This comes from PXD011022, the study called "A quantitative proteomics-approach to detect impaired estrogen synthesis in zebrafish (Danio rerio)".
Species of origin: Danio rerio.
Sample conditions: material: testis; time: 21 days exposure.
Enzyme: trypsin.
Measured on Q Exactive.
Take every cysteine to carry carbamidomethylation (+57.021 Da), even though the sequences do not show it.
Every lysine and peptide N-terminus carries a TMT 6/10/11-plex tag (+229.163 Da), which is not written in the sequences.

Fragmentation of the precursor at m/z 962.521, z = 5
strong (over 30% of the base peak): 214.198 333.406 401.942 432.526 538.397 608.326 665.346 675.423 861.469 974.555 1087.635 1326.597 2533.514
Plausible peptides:
#1 SYQGPVLIGSSQGGVNIEDVAAENPDAIVKEPIDIVEGIK (0.60)
#2 none of these (0.40)
Peak assignments: {"y4": 675.423, "b3": 608.326, "b4": 665.346, "b6": 861.469, "b7": 974.555, "b8": 1087.635}